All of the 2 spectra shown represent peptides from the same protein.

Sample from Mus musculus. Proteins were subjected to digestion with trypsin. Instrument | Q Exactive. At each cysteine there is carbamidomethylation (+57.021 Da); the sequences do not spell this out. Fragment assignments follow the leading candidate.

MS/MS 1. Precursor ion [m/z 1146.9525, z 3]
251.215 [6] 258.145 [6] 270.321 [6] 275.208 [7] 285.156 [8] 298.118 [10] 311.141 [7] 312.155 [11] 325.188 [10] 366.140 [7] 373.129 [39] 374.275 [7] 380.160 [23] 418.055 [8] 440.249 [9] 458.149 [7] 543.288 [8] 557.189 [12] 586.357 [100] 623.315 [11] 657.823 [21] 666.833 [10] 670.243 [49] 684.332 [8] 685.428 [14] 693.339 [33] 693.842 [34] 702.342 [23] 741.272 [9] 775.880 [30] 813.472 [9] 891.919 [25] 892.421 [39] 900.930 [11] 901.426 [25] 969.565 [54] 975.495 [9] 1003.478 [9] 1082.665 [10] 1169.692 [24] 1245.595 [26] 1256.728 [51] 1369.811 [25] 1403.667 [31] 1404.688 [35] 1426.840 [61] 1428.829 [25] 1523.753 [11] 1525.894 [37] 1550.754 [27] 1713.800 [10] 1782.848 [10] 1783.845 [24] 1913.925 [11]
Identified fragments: y2 +KK = 275.208 | y3 +V = 374.275 | y5 +PD = 586.357 | y6 +V = 685.428 | y7 +Q = 813.472 | y9 +GV = 969.565 | y10 +L = 1082.665 | y11 +S = 1169.692 | y12 +S = 1256.728 | y13 +L = 1369.811 | y14 +G = 1426.840 | y15 +V = 1525.894 | b5 = 543.288 | b9 = 1003.478 | b11 +LE = 1245.595 | b11^2 = 623.315 | b12^2 +S = 666.833 | b13 +A = 1403.667 | b13^2 = 702.342 | b14 +F = 1550.754 | b14^2 = 775.880 | b15 +Y = 1713.800 | b16^2 +S = 900.930 | b17 +I = 1913.925 | b12-18^2 = 657.823 | b13-18^2 = 693.339 | b13-17^2 = 693.842 | b16-18 = 1782.848 | b16-17 = 1783.845 | b16-18^2 = 891.919 | b16-17^2 = 892.421 | a9 = 975.495 | internal GLS = 258.145 | internal GVQ = 285.156 | internal FY = 311.141 | internal VPD = 312.155 | internal QVP = 325.188 | internal PDVK = 440.249
Proposed sequence: ASLDRPFTDLESAFYSIVGLSSLGVQVPDVKK (confidence 0.99)

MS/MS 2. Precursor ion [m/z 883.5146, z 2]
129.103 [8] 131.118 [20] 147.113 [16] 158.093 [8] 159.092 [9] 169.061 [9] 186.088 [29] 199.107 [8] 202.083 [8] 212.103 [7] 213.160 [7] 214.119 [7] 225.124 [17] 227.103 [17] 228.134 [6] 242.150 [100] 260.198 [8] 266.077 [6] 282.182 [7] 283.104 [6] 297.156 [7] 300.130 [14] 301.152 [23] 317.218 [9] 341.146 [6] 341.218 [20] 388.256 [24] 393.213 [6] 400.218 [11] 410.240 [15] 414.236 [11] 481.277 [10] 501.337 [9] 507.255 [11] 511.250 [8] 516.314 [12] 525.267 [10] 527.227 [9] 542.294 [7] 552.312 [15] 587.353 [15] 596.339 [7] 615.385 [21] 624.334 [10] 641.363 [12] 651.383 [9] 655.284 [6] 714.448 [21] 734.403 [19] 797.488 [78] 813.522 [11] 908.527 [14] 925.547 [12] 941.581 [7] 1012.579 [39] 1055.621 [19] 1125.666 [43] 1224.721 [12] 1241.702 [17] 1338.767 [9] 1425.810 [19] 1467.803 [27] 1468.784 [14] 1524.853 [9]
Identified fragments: y1 +K = 147.113 | y3 +AV = 317.218 | y4 +A = 388.256 | y5 +Q = 516.314 | y6 +A = 587.353 | y8 +PL = 797.488 | y9 +Q = 925.547 | y10 +S = 1012.579 | y11 +L = 1125.666 | y12 +V = 1224.721 | y13 +N = 1338.767 | y14 +S = 1425.810 | b2 +LQ = 242.150 | b3 +V = 341.218 | b5 +SN = 542.294 | b6 +V = 641.363 | y1-18 = 129.103 | y9-17 = 908.527 | b2-17 = 225.124 | b4-18 = 410.240 | b5-17 = 525.267 | b6-17 = 624.334 | internal SN = 202.083 | internal VL = 213.160 | internal NV = 214.119 | internal QV = 228.134 | internal PLA = 282.182 | internal VSN = 301.152 | internal VSNV = 400.218 | internal SNVL = 414.236 | internal PLAQA = 481.277 | internal PLAQAA = 552.312
Proposed sequence: LQVSNVLSQPLAQAAVK (confidence 0.99)

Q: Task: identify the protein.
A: Dolichyl-diphosphooligosaccharide--protein glycosyltransferase subunit 2 (Rpn2, Q9DBG6).

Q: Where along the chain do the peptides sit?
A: ASLDRPFTDLESAFYSIVGLSSLGVQVPDVKK (39-70), LQVSNVLSQPLAQAAVK (290-306).

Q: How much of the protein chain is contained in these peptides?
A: 49/631 residues (8%).